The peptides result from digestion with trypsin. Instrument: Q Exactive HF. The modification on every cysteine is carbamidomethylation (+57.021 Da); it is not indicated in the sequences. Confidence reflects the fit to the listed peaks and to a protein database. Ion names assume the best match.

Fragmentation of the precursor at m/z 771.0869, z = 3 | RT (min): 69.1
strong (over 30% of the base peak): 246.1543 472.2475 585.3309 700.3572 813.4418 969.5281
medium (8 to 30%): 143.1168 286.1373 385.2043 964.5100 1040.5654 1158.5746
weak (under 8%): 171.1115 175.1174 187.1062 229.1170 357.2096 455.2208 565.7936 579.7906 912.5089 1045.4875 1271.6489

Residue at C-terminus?
That is arginine (R).

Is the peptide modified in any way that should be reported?
Yes; oxidation on M7.

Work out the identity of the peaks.
175.1174: y1, 246.1543: y2, 472.2475: y4, 585.3309: y5, 700.3572: y6, 813.4418: y7, 912.5089: y8, 969.5281: y9, 1040.5654: y10, 171.1115: b2, 286.1373: b3, 385.2043: b4, 1045.4875: b9, 1158.5746: b10, 579.7906: b10(2+), 1271.6489: b11, 455.2208: y4-NH3, 143.1168: a2, 357.2096: a4, 229.1170: int(ID)

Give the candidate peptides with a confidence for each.
GIDVLEM(ox)RDLLAGVLDIPEAR (high, 99%)